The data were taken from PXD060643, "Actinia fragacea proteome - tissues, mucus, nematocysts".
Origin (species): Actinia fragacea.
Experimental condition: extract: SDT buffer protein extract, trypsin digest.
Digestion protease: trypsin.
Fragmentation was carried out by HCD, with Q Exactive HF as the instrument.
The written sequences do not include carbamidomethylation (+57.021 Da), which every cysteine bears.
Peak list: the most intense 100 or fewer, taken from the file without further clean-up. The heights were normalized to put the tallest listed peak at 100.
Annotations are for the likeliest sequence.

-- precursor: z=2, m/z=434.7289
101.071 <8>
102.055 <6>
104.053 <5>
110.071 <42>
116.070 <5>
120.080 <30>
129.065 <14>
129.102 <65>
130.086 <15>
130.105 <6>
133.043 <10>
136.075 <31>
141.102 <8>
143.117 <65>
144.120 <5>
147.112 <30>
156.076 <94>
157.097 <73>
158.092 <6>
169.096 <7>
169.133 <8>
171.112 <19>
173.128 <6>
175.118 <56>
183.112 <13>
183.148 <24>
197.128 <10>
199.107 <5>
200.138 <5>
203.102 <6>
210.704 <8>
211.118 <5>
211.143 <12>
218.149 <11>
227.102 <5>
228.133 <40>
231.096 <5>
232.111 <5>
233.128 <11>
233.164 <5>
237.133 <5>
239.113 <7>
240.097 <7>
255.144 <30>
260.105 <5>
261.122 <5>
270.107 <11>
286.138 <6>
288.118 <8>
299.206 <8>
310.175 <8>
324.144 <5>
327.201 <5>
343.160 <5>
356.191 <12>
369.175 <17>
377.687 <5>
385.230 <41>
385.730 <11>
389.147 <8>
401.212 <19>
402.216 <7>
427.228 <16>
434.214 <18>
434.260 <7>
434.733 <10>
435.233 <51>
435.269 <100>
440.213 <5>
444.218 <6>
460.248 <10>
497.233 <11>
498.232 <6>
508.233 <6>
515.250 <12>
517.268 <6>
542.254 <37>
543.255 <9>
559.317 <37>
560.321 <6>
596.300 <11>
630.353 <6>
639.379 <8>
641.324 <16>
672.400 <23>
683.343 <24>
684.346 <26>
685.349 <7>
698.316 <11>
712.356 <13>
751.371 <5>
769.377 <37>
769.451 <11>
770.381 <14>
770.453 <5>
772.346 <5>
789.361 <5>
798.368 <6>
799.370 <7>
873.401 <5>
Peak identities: y1 +H = 156.076 | y2 +V = 255.144 | y3 +T = 356.191 | y4 +A = 427.228 | y5 +D = 542.254 | y6 +V = 641.324 | y7 +A = 712.356 | y8 +G = 769.377 | b2 +VG = 157.097 | b3 +A = 228.133 | b4 +V = 327.201 | y2-H2O = 237.133 | y8-H2O = 751.371 | b7-H2O = 596.300 | a2 = 129.102 | a3 = 200.138 | a4 = 299.206 | internal-DAT-H2O = 270.107 | internal-AVD = 286.138 | internal-DAT = 288.118 | internal-GAVD = 343.160 | immonium H = 110.071 | a2 isotope = 130.105 | y5 isotope = 543.255 | y8 isotope = 770.381
Peptide call: VGAVDATVH [firm, 99%]
Modifications: none
Calculated monoisotopic mass: 867.4450 Da
Explained intensity: 35%
Backbone bonds with an ion: 8 of 8
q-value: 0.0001
Observed mass: 867.443 Da
Residues the ladder does not order: none